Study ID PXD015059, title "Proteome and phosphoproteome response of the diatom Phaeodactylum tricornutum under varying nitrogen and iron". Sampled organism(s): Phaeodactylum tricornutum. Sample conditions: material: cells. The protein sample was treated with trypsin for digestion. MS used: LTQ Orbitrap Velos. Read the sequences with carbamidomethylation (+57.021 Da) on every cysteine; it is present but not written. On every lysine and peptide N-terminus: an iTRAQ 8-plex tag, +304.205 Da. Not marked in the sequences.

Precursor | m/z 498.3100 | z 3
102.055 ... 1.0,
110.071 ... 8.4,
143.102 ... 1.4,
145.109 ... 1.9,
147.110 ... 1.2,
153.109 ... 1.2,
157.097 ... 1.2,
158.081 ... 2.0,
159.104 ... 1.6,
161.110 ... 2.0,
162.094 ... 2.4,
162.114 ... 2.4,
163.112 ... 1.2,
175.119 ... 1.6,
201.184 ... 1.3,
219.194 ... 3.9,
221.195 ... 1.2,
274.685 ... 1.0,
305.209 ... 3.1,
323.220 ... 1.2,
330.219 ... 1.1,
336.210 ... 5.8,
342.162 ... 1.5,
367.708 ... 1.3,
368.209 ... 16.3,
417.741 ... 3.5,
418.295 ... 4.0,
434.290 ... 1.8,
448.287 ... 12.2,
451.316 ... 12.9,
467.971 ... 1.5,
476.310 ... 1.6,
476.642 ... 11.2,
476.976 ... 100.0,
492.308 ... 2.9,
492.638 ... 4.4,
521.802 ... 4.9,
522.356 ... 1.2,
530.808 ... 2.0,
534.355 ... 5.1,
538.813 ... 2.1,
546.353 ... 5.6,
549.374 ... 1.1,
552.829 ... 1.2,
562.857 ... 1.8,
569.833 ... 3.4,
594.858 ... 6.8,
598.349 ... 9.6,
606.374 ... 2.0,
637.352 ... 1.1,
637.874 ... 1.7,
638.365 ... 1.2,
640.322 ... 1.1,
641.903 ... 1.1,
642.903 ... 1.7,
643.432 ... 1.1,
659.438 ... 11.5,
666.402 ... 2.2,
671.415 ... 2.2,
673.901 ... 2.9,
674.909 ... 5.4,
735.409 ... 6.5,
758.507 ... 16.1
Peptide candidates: {"LGALVHM[Oxidation]K": "99%"}
Formula: C53[13C]14H117N17[15N]2O16S
Theoretical neutral mass: 1491.9057 Da
Matched intensity: 73%
Cleavages seen: 6 of 7
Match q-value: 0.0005
From protein: 60S ribosomal protein L7a (PHATRDRAFT_23079, B7GA10)
Residues: 179-186
Taxon: Phaeodactylum tricornutum
Neutral mass: 1491.908 Da
Annotation: [(110.071, "immonium H"), (305.209, "intact tag"), (336.210, "y3-CH4SO++"), (368.209, "y3++"), (417.741, "y4++"), (418.295, "b1"), (434.290, "y1-NH3"), (448.287, "b6++"), (451.316, "y1"), (476.976, "parent-CH4SO+++"), (492.308, "parent-H2O+++"), (492.638, "parent-NH3+++"), (521.802, "b7++"), (534.355, "y2-CH4SO"), (546.353, "b3"), (598.349, "y2"), (659.438, "b4"), (671.415, "y3-CH4SO"), (735.409, "y3"), (758.507, "b5")]